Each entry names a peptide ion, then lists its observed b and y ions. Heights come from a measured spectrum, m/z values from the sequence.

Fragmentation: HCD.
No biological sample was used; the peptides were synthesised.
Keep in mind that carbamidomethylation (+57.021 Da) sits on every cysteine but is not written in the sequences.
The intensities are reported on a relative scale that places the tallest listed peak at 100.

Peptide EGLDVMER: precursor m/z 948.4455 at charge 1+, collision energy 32
- mass=175.119;height=48 y1
- mass=435.202;height=5 y3
- mass=514.251;height=8 b5
- mass=534.270;height=100 y4
- mass=649.297;height=5 y5
- mass=819.403;height=31 y7

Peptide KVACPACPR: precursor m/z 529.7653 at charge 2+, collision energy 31
- mass=175.119;height=4 y1
- mass=228.171;height=4 b2
- mass=272.172;height=3 y2
- mass=299.208;height=3 b3
- mass=459.238;height=6 b4
- mass=600.292;height=55 y5
- mass=760.323;height=26 y6
- mass=831.360;height=100 y7
- mass=930.428;height=32 y8

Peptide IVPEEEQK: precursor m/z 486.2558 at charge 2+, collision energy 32
- mass=147.113;height=5 y1
- mass=213.160;height=18 b2
- mass=275.171;height=7 y2
- mass=380.180;height=100 y6++
- mass=404.214;height=4 y3
- mass=429.714;height=1 y7++
- mass=533.257;height=15 y4
- mass=662.299;height=15 y5
- mass=759.352;height=77 y6
- mass=858.420;height=1 y7

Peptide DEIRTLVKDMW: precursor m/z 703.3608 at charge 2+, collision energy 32
- mass=205.097;height=37 y1
- mass=245.077;height=9 b2
- mass=336.138;height=22 y2
- mass=358.161;height=2 b3
- mass=451.165;height=2 y3
- mass=478.282;height=5 b8++
- mass=514.262;height=8 b4
- mass=535.796;height=100 b9++
- mass=579.260;height=19 y4
- mass=581.326;height=12 y9++
- mass=601.316;height=36 b10++
- mass=615.310;height=6 b5
- mass=645.847;height=7 y10++
- mass=678.328;height=4 y5
- mass=728.394;height=26 b6
- mass=827.462;height=62 b7
- mass=955.557;height=37 b8
- mass=1070.584;height=43 b9
- mass=1201.625;height=4 b10

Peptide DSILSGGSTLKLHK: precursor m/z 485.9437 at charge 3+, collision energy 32
- mass=147.113;height=30 y1
- mass=203.066;height=21 b2
- mass=284.172;height=9 y2
- mass=316.150;height=12 b3
- mass=397.256;height=8 y3
- mass=413.761;height=5 y7++
- mass=429.234;height=2 b4
- mass=442.272;height=8 y8++
- mass=470.782;height=32 y9++
- mass=514.298;height=100 y10++
- mass=516.266;height=2 b5
- mass=525.351;height=9 y4
- mass=570.840;height=64 y11++
- mass=627.382;height=7 y12++
- mass=638.435;height=6 y5
- mass=739.482;height=10 y6
- mass=826.515;height=5 y7
- mass=883.536;height=7 y8
- mass=940.557;height=16 y9
- mass=1027.589;height=26 y10

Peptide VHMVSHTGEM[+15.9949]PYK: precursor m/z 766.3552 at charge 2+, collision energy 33
- mass=147.113;height=8 y1
- mass=237.135;height=100 b2
- mass=310.176;height=4 y2
- mass=368.175;height=76 b3
- mass=407.229;height=23 y3
- mass=467.243;height=14 b4
- mass=489.721;height=4 y8++
- mass=489.727;height=4 b9++
- mass=533.237;height=3 y9++
- mass=554.264;height=14 y4
- mass=554.276;height=14 b5
- mass=563.244;height=9 b10++
- mass=611.771;height=3 b11++
- mass=648.292;height=17 y11++
- mass=683.307;height=2 y5
- mass=691.334;height=5 b6
- mass=693.302;height=2 b12++
- mass=716.821;height=32 y12++
- mass=740.328;height=9 y6
- mass=792.382;height=4 b7
- mass=841.376;height=11 y7
- mass=978.435;height=18 y8
- mass=978.446;height=18 b9
- mass=1065.467;height=25 y9
- mass=1125.482;height=10 b10
- mass=1164.535;height=21 y10
- mass=1295.576;height=30 y11

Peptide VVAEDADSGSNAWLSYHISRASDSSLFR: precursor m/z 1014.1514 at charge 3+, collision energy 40
- mass=175.119;height=69 y1
- mass=199.144;height=80 b2
- mass=270.181;height=20 b3
- mass=322.187;height=8 y2
- mass=609.336;height=100 y5
- mass=688.357;height=6 y12++
- mass=769.889;height=8 y13++
- mass=813.405;height=14 y14++
- mass=869.947;height=9 y15++
- mass=882.432;height=17 y8
- mass=962.987;height=11 y16++
- mass=998.505;height=9 y17++
- mass=1055.527;height=7 y18++
- mass=1171.070;height=19 y21++

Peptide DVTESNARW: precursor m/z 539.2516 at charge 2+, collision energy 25
- mass=205.097;height=10 y1
- mass=215.103;height=78 b2
- mass=273.643;height=1 y4++
- mass=316.150;height=24 b3
- mass=317.159;height=3 y5++
- mass=361.198;height=8 y2
- mass=381.680;height=1 y6++
- mass=432.204;height=58 y7++
- mass=445.193;height=4 b4
- mass=481.738;height=2 y8++
- mass=532.225;height=2 b5
- mass=546.278;height=17 y4
- mass=633.310;height=79 y5
- mass=646.268;height=1 b6
- mass=717.305;height=1 b7
- mass=762.353;height=40 y6
- mass=863.401;height=100 y7
- mass=873.406;height=7 b8

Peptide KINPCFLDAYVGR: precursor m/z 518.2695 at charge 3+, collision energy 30
- mass=175.119;height=8 y1
- mass=232.140;height=17 y2
- mass=242.186;height=3 b2
- mass=247.640;height=5 y4++
- mass=283.158;height=2 y5++
- mass=307.160;height=5 b5++
- mass=331.209;height=43 y3
- mass=340.672;height=1 y6++
- mass=356.229;height=21 b3
- mass=380.694;height=3 b6++
- mass=437.236;height=3 b7++
- mass=494.272;height=58 y4
- mass=494.750;height=1 b8++
- mass=530.268;height=3 b9++
- mass=550.763;height=1 y9++
- mass=565.309;height=49 y5
- mass=599.290;height=11 y10++
- mass=613.313;height=37 b5
- mass=680.336;height=100 y6
- mass=760.381;height=53 b6
- mass=793.420;height=18 y7
- mass=873.465;height=8 b7
- mass=940.489;height=5 y8
- mass=988.492;height=11 b8
- mass=1059.529;height=6 b9

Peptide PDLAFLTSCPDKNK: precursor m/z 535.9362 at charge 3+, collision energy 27
- mass=147.113;height=64 y1
- mass=213.087;height=79 b2
- mass=261.156;height=22 y2
- mass=301.169;height=14 y5++
- mass=326.171;height=37 b3
- mass=397.208;height=30 b4
- mass=424.700;height=12 y7++
- mass=475.224;height=29 y8++
- mass=531.766;height=24 y9++
- mass=544.277;height=45 b5
- mass=601.330;height=100 y5
- mass=605.300;height=56 y10++
- mass=640.819;height=47 y11++
- mass=657.361;height=35 b6
- mass=697.361;height=62 y12++
- mass=754.874;height=81 y13++
- mass=758.408;height=13 b7
- mass=761.361;height=20 y6
- mass=848.393;height=35 y7
- mass=949.441;height=28 y8
- mass=1062.525;height=15 y9

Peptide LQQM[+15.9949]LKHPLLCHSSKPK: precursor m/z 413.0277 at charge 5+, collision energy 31
- mass=147.113;height=26 y1
- mass=242.150;height=29 b2
- mass=244.166;height=82 y2
- mass=273.666;height=8 y5++
- mass=342.195;height=32 y6++
- mass=372.261;height=8 y3
- mass=389.550;height=100 y10+++
- mass=422.211;height=32 y7++
- mass=435.236;height=23 y11+++
- mass=459.293;height=21 y4
- mass=478.753;height=69 y8++
- mass=535.295;height=50 y9++
- mass=546.325;height=73 y5
- mass=583.821;height=81 y10++
- mass=652.351;height=14 y11++
- mass=683.383;height=44 y6
- mass=843.414;height=11 y7
- mass=956.498;height=10 y8

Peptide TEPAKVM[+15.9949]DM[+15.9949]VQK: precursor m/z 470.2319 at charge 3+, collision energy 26
- mass=147.113;height=1 y1
- mass=231.098;height=19 b2
- mass=275.171;height=1 y2
- mass=374.240;height=1 y3
- mass=441.707;height=1 y7++
- mass=505.754;height=4 y8++
- mass=521.275;height=3 y4
- mass=541.273;height=3 y9++
- mass=589.799;height=100 y10++
- mass=636.302;height=1 y5
- mass=654.320;height=1 y11++
- mass=783.338;height=2 y6
- mass=882.406;height=2 y7
- mass=1010.501;height=1 y8
- mass=1081.538;height=1 y9

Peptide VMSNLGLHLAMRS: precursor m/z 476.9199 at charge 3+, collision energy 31
- mass=106.050;height=3 y1
- mass=231.116;height=13 b2
- mass=262.151;height=4 y2
- mass=318.148;height=2 b3
- mass=357.689;height=16 y6++
- mass=393.191;height=9 y3
- mass=414.231;height=4 y7++
- mass=442.742;height=20 y8++
- mass=464.229;height=26 y4
- mass=499.284;height=23 y9++
- mass=556.306;height=18 y10++
- mass=577.313;height=29 y5
- mass=599.822;height=100 y11++
- mass=665.342;height=38 y12++
- mass=714.372;height=42 y6
- mass=715.381;height=13 b7
- mass=827.456;height=9 y7
- mass=884.477;height=40 y8
- mass=997.561;height=8 y9
- mass=1111.604;height=2 y10